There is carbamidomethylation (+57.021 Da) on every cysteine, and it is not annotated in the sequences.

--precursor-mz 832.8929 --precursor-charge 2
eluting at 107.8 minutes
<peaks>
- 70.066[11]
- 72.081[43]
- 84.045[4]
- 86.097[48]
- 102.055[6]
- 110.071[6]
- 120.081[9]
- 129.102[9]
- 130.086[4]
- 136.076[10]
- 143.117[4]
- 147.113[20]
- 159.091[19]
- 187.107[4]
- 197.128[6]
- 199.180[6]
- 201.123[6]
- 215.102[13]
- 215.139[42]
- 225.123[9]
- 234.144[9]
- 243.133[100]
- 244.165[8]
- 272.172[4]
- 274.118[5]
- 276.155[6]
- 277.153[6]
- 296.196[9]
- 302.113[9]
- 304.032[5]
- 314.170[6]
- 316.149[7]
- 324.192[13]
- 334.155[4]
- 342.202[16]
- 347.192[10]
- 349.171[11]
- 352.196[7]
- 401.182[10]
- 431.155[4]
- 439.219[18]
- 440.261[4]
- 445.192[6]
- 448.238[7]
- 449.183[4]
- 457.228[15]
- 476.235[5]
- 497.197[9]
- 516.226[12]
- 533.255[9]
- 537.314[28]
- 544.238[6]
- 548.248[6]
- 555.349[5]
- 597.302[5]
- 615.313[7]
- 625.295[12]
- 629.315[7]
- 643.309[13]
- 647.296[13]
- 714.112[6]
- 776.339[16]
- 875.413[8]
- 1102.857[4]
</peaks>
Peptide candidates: {"ELVDWFVENGEAEK": "99%"}
Modified residues: none; Formula: C75H109N17O26; Cleavages seen: 12 of 13; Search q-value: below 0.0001; From protein: D-arabinitol 2-dehydrogenase (CNAG_02925, J9VH84); Order not shown by the fragments: E1-L2
Fragment annotation: 72.081 = immonium V | 84.045 = immonium E-H2O | 86.097 = immonium L/I | 102.055 = a1 | 120.081 = immonium F | 129.102 = y1-H2O | 130.086 = y1-NH3 | 147.113 = y1 | 159.091 = immonium W | 187.107 = VD-CO internal | 215.102 = VD internal | 215.139 = a2 | 225.123 = b2-H2O | 243.133 = b2 | 274.118 = DW-CO internal | 276.155 = y2 | 302.113 = DW internal | 324.192 = b3-H2O | 334.155 = WF internal | 342.202 = b3 | 347.192 = y3 | 401.182 = VDW internal | 439.219 = b4-H2O | 449.183 = DWF internal | 457.228 = b4 | 476.235 = y4 | 516.226 = y5-NH3 | 533.255 = y5 | 548.248 = VDWF internal | 615.313 = a5 | 625.295 = b5-H2O | 643.309 = b5 | 647.296 = y6 | 776.339 = y7 | 875.413 = y8
Probably mixed in: SDLEALSIQCVVDSK, 2+, precursor 832.41. Ions: 234.144 = y2 | 316.149 = b3 | 349.171 = y3 | 445.192 = b4 | 448.238 = y4 | 629.315 = b6

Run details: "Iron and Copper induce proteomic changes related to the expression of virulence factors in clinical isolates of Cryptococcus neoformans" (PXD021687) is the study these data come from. The sample analysed here came from Cryptococcus neoformans VNI. The sample: strain: clinical isolate 2807 (VNI); material: cytoplasmic protein extract of yeast cells; medium: minimal medium. The digesting enzyme was trypsin. Acquisition instrument: Q Exactive HF.